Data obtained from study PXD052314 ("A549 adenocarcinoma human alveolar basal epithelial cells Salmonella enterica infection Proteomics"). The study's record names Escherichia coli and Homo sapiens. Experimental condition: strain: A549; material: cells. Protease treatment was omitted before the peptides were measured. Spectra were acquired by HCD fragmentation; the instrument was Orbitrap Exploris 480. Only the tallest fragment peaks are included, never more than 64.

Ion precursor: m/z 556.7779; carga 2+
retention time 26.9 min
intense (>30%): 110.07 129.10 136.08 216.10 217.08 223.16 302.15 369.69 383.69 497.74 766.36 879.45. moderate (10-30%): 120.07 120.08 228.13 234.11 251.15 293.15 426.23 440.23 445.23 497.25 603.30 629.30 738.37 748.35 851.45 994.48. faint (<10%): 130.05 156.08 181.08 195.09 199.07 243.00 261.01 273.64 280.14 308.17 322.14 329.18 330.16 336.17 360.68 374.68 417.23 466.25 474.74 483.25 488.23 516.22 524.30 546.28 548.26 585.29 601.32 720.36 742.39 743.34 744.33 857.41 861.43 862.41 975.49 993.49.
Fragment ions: 120.07 is y1, 234.11 is y2, 862.41 is y8, 975.49 is y9, 251.15 is b2, 308.17 is b3, 445.23 is b4, 546.28 is b5, 273.64 is b5^2, 603.30 is b6, 302.15 is b6^2, 766.36 is b7, 383.69 is b7^2, 879.45 is b8, 440.23 is b8^2, 993.49 is b9, 497.25 is b9^2, 216.10 is y2-H2O, 217.08 is y2-NH3, 329.18 is y3-H2O, 330.16 is y3-NH3, 585.29 is b6-H2O, 293.15 is b6-H2O^2, 748.35 is b7-H2O, 374.68 is b7-H2O^2, 861.43 is b8-H2O, 223.16 is a2, 417.23 is a4, 738.37 is a7, 851.45 is a8, 548.26 is precursor-NH3^2, 195.09 is int GH, 228.13 is int LN, 322.14 is int TGY, 110.07 is H immonium, 136.08 is Y immonium
Proposed sequence: HIGHTGYLNT, 99%
Calculated monoisotopic mass: 1111.5411 Da; Share of listed intensity explained: 66%; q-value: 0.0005; From protein: Small ribosomal subunit protein RACK1 (RACK1, P63244); Residues: 188-197